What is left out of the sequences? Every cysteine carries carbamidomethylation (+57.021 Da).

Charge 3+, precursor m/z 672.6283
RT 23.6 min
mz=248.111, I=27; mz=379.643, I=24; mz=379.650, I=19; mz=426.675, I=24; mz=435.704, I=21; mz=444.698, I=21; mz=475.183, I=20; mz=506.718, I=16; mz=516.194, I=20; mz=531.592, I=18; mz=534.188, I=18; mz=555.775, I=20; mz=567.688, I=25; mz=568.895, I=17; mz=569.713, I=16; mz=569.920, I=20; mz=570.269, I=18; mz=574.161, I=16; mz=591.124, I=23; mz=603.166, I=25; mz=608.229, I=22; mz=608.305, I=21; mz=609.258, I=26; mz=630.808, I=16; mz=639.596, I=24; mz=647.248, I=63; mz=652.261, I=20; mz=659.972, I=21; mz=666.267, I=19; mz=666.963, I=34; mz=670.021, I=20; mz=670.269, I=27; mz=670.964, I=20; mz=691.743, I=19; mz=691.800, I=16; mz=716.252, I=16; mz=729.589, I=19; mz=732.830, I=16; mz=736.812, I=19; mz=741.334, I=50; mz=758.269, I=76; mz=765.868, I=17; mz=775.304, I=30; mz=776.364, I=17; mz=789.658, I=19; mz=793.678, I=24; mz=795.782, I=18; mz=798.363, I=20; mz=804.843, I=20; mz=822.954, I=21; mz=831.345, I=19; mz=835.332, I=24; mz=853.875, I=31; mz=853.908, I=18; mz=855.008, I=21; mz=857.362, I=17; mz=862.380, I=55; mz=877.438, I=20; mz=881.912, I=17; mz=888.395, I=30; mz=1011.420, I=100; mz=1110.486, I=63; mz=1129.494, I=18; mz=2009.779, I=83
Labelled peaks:
ion	m/z
y5-NH3++	379.643
y6++	444.698
y4	647.248
precursor-NH3+++	666.963
y10++	691.800
y11-NH3++	732.830
y11++	741.334
y5-NH3	758.269
y5	775.304
y12++	798.363
y13-NH3++	853.875
y13++	862.380
y6	888.395
b8-H2O	1011.420
b9-H2O	1110.486
Rank 1: EYQNVHEEVLQEY[+79.9663]QK
Confidence: 99%
PTMs: phosphorylation on Y13
Error: -2.1 ppm
Taxon: Homo sapiens
Observed mass: 2014.863 Da
Order not shown by the fragments: E1-Y2, H6-V9, E12-K15

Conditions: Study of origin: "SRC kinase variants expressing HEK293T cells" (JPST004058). The specimen is from Homo sapiens. Recorded for this sample: strain: HEK293T; material: cell lysate; extract: TiO2 phosphopeptide enrichment. The proteins were cleaved with trypsin.